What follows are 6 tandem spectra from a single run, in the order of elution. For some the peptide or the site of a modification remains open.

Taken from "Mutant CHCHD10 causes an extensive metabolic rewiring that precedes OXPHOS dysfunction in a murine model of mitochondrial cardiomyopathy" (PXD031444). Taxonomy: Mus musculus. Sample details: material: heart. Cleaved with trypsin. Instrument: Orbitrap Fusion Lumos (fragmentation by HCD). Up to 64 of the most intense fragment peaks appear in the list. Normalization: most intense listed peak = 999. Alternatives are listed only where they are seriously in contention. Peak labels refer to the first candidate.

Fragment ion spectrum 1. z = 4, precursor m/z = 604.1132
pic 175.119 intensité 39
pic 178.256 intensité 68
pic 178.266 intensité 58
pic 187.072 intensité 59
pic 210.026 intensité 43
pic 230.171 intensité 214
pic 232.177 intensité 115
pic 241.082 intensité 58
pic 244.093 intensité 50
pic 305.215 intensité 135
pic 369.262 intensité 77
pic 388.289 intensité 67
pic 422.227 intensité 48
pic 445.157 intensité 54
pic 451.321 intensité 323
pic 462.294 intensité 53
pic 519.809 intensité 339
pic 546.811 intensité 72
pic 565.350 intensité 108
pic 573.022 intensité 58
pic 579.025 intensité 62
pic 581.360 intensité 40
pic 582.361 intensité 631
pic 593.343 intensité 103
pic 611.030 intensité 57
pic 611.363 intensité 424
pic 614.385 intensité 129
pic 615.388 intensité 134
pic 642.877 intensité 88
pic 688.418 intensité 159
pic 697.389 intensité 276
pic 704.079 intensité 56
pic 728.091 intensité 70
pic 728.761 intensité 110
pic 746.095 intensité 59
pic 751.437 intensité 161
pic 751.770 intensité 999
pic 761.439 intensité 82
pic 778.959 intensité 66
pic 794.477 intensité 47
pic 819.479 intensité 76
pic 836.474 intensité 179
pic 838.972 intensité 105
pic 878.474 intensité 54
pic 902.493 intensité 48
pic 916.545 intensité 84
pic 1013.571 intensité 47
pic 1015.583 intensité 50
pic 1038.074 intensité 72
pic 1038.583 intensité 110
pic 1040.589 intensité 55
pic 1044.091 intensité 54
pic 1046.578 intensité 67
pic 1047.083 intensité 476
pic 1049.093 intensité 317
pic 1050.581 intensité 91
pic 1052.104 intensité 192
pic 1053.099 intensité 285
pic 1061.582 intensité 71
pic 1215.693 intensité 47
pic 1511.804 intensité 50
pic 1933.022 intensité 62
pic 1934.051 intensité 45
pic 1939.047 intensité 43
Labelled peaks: 451.321 (y1 +K[TMTpro]), 582.361 (y2 +M), 697.389 (y3 +N[Deamidated]), 565.350 (y4^2 +K[TMTpro]), 688.418 (y6^2 +FV), 369.262 (b1^2 +[TMTpro]-K[TMTpro]), 462.294 (b3^2 +GE), 519.809 (b4^2 +D), 593.343 (b5^2 +F), 642.877 (b6^2 +V), 573.022 (b7^3 +K[TMTpro]), 916.545 (b8^2 +N[Deamidated]), 611.363 (b8^3), 794.477 (internal DFVK[TMTpro]), 305.215 (intact tag)
Candidate: [TMTpro]-K[TMTpro]GEDFVK[TMTpro]N[Deamidated]MK[TMTpro], probability 0.99
Formula: C84[13C]28H185N17[15N]8O29S; Error: +1.8 ppm

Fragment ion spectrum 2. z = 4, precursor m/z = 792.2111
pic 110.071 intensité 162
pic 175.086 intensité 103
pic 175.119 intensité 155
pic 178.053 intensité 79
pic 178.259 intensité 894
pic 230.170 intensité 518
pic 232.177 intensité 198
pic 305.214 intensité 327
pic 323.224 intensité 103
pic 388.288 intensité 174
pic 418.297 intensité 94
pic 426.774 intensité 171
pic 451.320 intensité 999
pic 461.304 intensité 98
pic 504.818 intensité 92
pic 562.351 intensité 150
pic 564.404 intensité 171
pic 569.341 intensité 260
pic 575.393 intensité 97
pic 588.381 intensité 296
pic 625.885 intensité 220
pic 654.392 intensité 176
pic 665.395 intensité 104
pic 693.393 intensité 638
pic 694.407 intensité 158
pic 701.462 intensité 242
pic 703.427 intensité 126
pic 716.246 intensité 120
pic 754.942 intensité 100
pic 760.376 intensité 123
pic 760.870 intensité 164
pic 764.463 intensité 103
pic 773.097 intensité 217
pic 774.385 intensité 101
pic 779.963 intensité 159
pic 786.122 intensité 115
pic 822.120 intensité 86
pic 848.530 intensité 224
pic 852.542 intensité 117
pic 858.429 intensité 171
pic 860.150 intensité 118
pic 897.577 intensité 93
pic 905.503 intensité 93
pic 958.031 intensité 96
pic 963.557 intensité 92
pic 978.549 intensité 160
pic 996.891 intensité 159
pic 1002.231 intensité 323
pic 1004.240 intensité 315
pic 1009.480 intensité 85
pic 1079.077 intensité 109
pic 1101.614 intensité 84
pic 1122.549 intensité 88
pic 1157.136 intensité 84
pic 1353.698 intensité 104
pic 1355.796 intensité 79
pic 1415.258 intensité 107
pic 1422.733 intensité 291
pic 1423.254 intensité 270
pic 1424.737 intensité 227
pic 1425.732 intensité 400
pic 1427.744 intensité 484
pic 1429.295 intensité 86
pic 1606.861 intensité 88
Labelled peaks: 451.320 (y1 +K[TMTpro]), 588.381 (y2 +H), 701.462 (y3 +L), 848.530 (y4 +F), 963.557 (y5 +D), 779.963 (y7^2 +K[TMTpro]Y), 958.031 (y11^2), 1157.136 (y15^2), 852.542 (b2 +[TMTpro]-K[TMTpro]D), 426.774 (b2^2), 504.818 (b4^2 +GV), 569.341 (b5^2 +E), 625.885 (b6^2 +L), 654.392 (b7^2 +G), 773.097 (b13^3), 822.120 (b14^3 +F), 905.503 (b16^3 +LH), 694.407 (b8-NH3^2), 110.071 (imm. H), 305.214 (intact tag)
Candidate: [TMTpro]-K[TMTpro]DGVELGPSDK[TMTpro]YDFLHK[TMTpro] at M+1, probability 0.99
Formula: C120[13C]28H234N26[15N]8O40

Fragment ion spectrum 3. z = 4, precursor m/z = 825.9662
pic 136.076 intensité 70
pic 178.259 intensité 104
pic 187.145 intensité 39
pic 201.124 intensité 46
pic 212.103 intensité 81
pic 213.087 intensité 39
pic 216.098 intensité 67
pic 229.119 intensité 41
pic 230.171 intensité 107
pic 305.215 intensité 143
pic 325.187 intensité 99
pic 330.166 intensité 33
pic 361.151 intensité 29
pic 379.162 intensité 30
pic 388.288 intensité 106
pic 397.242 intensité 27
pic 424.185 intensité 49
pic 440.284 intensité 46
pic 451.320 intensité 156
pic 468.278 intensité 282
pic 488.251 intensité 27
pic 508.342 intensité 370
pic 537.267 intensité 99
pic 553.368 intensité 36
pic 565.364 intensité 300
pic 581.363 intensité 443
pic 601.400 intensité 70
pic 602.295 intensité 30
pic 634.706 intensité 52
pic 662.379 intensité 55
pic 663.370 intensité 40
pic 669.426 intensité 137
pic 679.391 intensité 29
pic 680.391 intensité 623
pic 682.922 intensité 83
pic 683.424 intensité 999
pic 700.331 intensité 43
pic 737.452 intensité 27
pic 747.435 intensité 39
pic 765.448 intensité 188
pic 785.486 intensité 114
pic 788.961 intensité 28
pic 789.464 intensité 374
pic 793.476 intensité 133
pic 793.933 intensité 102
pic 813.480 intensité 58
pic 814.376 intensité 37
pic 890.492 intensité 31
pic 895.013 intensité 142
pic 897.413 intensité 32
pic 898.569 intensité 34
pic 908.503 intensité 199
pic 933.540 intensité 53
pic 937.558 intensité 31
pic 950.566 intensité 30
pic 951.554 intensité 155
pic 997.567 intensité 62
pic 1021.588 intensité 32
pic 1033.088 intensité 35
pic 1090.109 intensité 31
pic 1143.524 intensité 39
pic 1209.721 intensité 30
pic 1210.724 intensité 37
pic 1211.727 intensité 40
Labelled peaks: 451.320 (y1 +K[TMTpro]), 508.342 (y2 +G), 565.364 (y3 +G), 680.391 (y4 +N[Deamidated]), 793.476 (y5 +L), 397.242 (y5^2), 908.503 (y6 +D), 1021.588 (y7 +L), 468.278 (b1 +[TMTpro]-Y), 581.363 (b2 +L), 765.448 (b4 +PS), 933.540 (b6 +PA), 683.424 (b7^2 +K[TMTpro]), 789.464 (b9^2 +PD), 895.013 (b11^2 +PN), 951.554 (b12^2 +L), 1033.088 (b13^2 +Y), 1090.109 (b14^2 +N), 662.379 (y4-H2O), 663.370 (y4-NH3), 890.492 (y6-H2O), 747.435 (b4-H2O), 440.284 (a1), 553.368 (a2), 737.452 (a4), 201.124 (internal LD-CO), 212.103 (internal PN), 213.087 (internal PD), 216.098 (internal NT), 229.119 (internal LD), 325.187 (internal PNL), 330.166 (internal TLD), 361.151 (internal YNT-H2O), 379.162 (internal YNT), 424.185 (internal PDPN), 488.251 (internal PNLY), 537.267 (internal PDPNL), 601.400 (internal PAK[TMTpro]), 602.295 (internal PNLYN), 700.331 (internal PDPNLY), 785.486 (internal PSPAK[TMTpro]), 813.480 (internal PAK[TMTpro]PD), 136.076 (imm. Y), 305.215 (intact tag)
Candidate: [TMTpro]-YLPSPAK[TMTpro]PDPNLYNTLDLN[Deamidated]GGK[TMTpro], probability 0.99
Formula: C132[13C]21H241N29[15N]6O44; Error: +4.0 ppm

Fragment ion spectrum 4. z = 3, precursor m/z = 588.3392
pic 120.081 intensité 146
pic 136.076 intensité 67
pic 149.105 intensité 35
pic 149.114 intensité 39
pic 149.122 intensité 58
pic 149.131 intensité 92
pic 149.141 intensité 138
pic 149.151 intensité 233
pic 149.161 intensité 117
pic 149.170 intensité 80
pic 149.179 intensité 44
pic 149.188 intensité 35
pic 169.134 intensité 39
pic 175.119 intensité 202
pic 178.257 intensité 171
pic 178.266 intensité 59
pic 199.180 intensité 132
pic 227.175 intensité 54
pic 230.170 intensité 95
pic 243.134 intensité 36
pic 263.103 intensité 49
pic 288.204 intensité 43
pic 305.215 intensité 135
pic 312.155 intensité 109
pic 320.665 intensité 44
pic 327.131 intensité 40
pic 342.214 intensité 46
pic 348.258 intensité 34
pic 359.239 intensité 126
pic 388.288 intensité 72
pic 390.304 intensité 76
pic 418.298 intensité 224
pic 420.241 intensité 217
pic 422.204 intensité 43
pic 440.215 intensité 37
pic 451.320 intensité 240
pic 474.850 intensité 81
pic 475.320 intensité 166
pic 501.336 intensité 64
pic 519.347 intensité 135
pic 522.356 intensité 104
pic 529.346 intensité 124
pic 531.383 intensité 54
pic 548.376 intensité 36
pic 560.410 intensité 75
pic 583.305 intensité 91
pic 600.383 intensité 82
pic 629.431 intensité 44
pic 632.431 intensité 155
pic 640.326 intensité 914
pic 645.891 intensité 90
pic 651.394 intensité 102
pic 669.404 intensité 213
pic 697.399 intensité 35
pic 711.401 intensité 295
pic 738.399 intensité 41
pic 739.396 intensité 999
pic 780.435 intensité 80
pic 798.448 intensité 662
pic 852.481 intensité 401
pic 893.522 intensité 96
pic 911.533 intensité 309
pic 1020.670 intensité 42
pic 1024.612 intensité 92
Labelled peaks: 175.119 (y1 +R), 288.204 (y2 +L), 359.239 (y3 +A), 529.346 (y5 +GI), 600.383 (y6 +A), 669.404 (y7 +S[Dehydrated]), 798.448 (y8 +E), 911.533 (y9 +L), 1024.612 (y10 +L), 420.241 (b1 +[TMTpro]-D), 583.305 (b2 +Y), 640.326 (b3 +G), 739.396 (b4 +V), 852.481 (b5 +L), 342.214 (y3-NH3), 651.394 (y7-H2O), 780.435 (y8-H2O), 893.522 (y9-H2O), 711.401 (a4), 199.180 (internal LL-CO), 227.175 (internal LL), 243.134 (internal LE), 312.155 (internal LES[Dehydrated]), 327.131 (internal ES[Dehydrated]AG), 136.076 (imm. Y), 305.215 (intact tag)
Candidate: [TMTpro]-DYGVLLES[Dehydrated]AGIALR, probability 0.90
Formula: C74[13C]7H132N18[15N]2O23; Error: +0.5 ppm

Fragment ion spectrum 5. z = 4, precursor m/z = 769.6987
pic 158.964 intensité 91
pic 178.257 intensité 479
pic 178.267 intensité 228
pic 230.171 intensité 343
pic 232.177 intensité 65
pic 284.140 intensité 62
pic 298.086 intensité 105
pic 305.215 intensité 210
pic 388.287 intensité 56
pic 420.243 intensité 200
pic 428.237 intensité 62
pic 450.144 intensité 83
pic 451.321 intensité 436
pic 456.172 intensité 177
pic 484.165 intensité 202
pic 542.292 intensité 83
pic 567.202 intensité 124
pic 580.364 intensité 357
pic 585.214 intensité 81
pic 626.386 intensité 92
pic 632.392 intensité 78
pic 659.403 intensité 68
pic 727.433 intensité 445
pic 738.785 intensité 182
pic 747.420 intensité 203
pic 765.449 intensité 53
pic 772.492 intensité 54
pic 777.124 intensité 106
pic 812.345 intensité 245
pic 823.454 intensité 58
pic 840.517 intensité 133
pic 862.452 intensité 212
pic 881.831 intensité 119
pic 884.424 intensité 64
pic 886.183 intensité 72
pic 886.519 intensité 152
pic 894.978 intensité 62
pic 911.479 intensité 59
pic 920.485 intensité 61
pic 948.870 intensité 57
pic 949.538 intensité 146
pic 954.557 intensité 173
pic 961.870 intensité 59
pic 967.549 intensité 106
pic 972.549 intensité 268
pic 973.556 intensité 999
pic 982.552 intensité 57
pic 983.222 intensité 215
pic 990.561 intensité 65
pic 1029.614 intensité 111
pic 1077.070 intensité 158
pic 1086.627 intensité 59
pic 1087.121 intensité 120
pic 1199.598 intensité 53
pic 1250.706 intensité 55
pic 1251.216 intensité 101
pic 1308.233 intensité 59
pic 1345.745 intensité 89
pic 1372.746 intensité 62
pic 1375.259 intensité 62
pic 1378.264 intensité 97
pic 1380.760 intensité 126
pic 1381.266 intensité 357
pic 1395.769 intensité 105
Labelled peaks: 451.321 (y1 +K[TMTpro]), 580.364 (y2 +E), 727.433 (y3 +F), 659.403 (y6^2 +TGK[TMTpro]), 738.785 (y11^3), 777.124 (y12^3 +D), 886.183 (y15^3 +LVD), 420.243 (b1 +[TMTpro]-D), 632.392 (b3 +LV), 747.420 (b4 +D), 862.452 (b5 +D), 823.454 (b9^2), 765.449 (p-NH3^4), 305.215 (intact tag), 886.519 (y15^3 isotope)
Candidate: [TMTpro]-DLVDDLK[TMTpro]SELTGK[TMTpro]FEK[TMTpro] with a sodium ion in place of a proton (+21.982 Da) (unlocalised), probability 0.90

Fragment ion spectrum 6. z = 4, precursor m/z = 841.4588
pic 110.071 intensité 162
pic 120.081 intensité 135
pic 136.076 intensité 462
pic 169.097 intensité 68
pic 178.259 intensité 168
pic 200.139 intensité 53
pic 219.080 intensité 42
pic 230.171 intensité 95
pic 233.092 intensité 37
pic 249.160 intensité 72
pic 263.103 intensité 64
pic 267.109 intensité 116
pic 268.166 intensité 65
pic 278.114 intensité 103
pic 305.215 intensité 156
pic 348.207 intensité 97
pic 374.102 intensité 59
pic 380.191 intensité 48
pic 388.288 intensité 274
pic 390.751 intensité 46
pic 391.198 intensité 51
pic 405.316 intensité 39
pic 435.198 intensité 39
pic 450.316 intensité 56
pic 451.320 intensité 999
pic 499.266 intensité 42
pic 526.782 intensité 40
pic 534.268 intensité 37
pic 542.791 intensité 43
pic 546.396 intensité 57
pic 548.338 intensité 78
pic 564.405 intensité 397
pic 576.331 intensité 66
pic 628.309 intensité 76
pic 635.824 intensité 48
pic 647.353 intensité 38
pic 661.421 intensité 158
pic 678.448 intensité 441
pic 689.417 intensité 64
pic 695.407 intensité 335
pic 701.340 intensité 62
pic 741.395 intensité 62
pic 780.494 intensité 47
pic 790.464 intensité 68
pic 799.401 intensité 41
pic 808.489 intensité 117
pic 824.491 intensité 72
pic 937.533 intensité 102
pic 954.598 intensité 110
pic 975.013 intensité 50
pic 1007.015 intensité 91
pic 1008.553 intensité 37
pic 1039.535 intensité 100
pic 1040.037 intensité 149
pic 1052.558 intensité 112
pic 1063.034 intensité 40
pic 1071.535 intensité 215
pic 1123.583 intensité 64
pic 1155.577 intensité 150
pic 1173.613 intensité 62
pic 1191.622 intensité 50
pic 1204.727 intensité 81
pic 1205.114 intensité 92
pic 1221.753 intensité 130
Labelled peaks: 451.320 (y1 +K[TMTpro]), 564.405 (y2 +L), 678.448 (y3 +N), 954.598 (y5 +LY), 1221.753 (y8 +PAV), 263.103 (b2 +FD), 695.407 (b3 +K[TMTpro]), 348.207 (b3^2), 808.489 (b4 +I), 937.533 (b5 +E), 1052.558 (b6 +D), 526.782 (b6^2), 635.824 (b8^2 +M[Oxidation]A), 701.340 (b9^2 +M), 1007.015 (b14^2), 1071.535 (b15^2 +E), 1155.577 (b17^2 +PA), 1205.114 (b18^2 +V), 546.396 (y2-H2O), 661.421 (y3-NH3), 824.491 (y4-NH3), 1204.727 (y8-NH3), 799.401 (b11-H2O^2), 780.494 (a4), 169.097 (internal PA), 219.080 (internal M[Oxidation]A), 267.109 (internal HE), 268.166 (internal PAV), 278.114 (internal YN), 380.191 (internal LHE), 391.198 (internal LYN), 435.198 (internal HEPA), 499.266 (internal TFLH), 548.338 (internal DK[TMTpro]), 790.464 (internal DK[TMTpro]IE), 110.071 (imm. H), 120.081 (imm. F), 136.076 (imm. Y), 305.215 (intact tag)
Candidate: FDK[TMTpro]IEDM[Oxidation]AMLTFLHEPAVLYNLK[TMTpro], probability 0.75 or FDK[TMTpro]IEDMAM[Oxidation]LTFLHEPAVLYNLK[TMTpro], probability 0.20